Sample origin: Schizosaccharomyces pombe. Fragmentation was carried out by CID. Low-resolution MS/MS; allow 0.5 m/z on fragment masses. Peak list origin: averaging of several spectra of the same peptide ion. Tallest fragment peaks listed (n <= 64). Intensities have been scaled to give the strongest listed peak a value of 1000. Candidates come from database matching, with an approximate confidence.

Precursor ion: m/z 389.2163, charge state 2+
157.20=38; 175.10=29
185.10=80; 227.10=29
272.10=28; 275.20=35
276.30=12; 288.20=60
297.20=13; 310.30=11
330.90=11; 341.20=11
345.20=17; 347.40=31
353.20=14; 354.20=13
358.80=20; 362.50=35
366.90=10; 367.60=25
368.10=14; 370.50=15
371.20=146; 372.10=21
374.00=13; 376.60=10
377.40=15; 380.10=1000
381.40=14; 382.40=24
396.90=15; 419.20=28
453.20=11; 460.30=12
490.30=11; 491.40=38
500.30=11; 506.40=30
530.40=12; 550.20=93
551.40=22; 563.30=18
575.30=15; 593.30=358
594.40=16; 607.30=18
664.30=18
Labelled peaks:
175.10  y1
419.20  y3
593.30  y5
185.10  b2
380.10  parent-H2O^2
594.40  y5+i
Possible peptides:
#1 LASSFPR | 98%
Modified residues: none | Formula: C35H56N10O10 | Monoisotopic mass: 776.4181 Da | Explained intensity: 60% | Protein's organism: Schizosaccharomyces pombe